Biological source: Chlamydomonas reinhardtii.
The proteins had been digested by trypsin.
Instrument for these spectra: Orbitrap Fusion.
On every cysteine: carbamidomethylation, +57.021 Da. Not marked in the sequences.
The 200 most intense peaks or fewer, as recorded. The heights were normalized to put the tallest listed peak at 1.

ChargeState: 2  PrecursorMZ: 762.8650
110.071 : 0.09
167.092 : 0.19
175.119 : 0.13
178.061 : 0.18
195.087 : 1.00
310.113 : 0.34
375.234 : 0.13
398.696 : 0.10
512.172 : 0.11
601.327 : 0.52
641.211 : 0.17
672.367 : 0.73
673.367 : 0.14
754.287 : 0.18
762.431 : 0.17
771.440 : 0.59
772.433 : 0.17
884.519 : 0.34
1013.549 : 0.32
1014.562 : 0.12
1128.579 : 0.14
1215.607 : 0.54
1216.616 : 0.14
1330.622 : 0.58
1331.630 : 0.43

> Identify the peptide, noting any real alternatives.
GHDSDELVAPELSR - near certain, 99%

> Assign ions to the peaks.
- b2, 195.087
- y6, 672.367
- y7, 771.440
- y12, 1330.622
- y11, 1215.607
- y5, 601.327
- y12 isotope, 1331.630
- b3, 310.113
- y8, 884.519
- y9, 1013.549
- a2, 167.092
- b7, 754.287
- b6, 641.211
- y6 isotope, 673.367
- y10, 1128.579
- y11 isotope, 1216.616
- y1, 175.119
- y3, 375.234
- b5, 512.172
- imm. H, 110.071

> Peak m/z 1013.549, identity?
m/z 1013.549 is due to y9, that is, the last 9 residues (ELVAPELSR), charge 1+.

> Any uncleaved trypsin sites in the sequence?
Zero.